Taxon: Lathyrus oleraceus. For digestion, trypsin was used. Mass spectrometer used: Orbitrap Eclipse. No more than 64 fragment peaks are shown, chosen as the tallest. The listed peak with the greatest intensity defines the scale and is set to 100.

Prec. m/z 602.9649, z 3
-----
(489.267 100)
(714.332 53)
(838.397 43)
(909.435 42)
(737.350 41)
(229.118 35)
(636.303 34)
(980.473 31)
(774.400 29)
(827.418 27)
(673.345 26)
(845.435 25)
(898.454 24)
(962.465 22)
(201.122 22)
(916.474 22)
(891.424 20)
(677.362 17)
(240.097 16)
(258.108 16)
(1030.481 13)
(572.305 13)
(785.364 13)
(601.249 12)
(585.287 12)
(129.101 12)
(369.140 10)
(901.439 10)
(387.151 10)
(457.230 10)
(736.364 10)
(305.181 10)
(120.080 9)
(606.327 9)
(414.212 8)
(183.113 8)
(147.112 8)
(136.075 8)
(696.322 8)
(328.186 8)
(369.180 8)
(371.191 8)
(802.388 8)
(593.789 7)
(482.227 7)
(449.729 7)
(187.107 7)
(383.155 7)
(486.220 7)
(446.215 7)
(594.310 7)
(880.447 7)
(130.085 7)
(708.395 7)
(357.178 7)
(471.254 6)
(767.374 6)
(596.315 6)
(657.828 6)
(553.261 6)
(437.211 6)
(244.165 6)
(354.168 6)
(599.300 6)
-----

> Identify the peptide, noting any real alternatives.
LDVEQELAATTM(+15.99)PSSAK
Probability: 0.99

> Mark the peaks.
129.101 y1-H2O; 130.085 y1-NH3; 147.112 y1; 201.122 a2; 229.118 b2; 240.097 int. EQ-H2O; 258.108 int. EQ; 305.181 y3; 328.186 b3; 357.178 int. VEQ; 369.140 int. EQE-H2O; 369.180 y7^2; 371.191 int. QEL; 387.151 int. EQE; 446.215 y9-H2O^2; 457.230 b4; 471.254 y5-H2O; 482.227 y10-NH3^2; 486.220 int. VEQE; 489.267 y5; 572.305 y6-CH4SO; 585.287 b5; 636.303 y6; 696.322 b6-H2O; 714.332 b6; 737.350 y7; 774.400 y8-CH4SO; 827.418 b7; 838.397 y8; 845.435 y9-CH4SO; 880.447 b8-H2O; 891.424 y9-H2O; 898.454 b8; 909.435 y9; 916.474 y10-CH4SO; 962.465 y10-H2O; 980.473 y10

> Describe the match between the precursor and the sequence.
Referenced to the computed m/z of 602.9645, the error is +0.6 ppm.

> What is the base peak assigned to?
m/z 489.267 is identified as y5, representing the last 5 residues (PSSAK), charge 1+.

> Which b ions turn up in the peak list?
b2, b3, b4, b5, b6, b7 and b8.